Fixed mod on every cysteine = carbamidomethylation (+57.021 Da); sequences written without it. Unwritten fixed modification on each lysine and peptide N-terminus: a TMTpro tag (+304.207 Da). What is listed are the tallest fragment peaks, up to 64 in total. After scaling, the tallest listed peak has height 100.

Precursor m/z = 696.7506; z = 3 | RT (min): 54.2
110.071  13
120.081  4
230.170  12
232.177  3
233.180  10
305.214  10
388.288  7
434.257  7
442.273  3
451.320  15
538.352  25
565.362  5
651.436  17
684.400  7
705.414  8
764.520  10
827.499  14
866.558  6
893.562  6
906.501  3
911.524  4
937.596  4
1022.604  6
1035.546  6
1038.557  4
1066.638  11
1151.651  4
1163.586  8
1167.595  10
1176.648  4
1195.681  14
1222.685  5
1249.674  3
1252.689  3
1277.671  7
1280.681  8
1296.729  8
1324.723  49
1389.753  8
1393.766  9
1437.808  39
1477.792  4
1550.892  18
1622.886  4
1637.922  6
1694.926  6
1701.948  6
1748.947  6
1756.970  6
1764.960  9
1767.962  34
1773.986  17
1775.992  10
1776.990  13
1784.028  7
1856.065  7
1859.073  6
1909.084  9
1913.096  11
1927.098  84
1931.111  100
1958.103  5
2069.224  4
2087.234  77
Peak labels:
* 451.320 = y1
* 538.352 = y2
* 651.436 = y3
* 764.520 = y4
* 893.562 = y5
* 1022.604 = y6
* 1151.651 = y7
* 1222.685 = y8
* 434.257 = b1
* 866.558 = b2
* 937.596 = b3
* 1066.638 = b4
* 1195.681 = b5
* 1324.723 = b6
* 1437.808 = b7
* 1550.892 = b8
* 1637.922 = b9
* 1296.729 = a6
* 305.214 = tag ion
Leading candidate: EKAEEELLSK - near certain
Modifications: only the fixed ones; Formula: C74[13C]21H161N15[15N]6O29; Calculated mass: 2087.2296 Da; Error: +0.2 ppm; Share of listed intensity explained: 31%; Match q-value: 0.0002; From protein: MAP7 domain-containing protein 2 (Map7d2, D4A4L4); Residues whose order the peaks leave open: none

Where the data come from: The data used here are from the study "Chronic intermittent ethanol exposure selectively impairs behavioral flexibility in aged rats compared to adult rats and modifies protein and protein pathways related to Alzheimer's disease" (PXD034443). The sample was taken from Rattus norvegicus. Proteolytic enzyme: trypsin. Spectra were acquired on Q Exactive HF.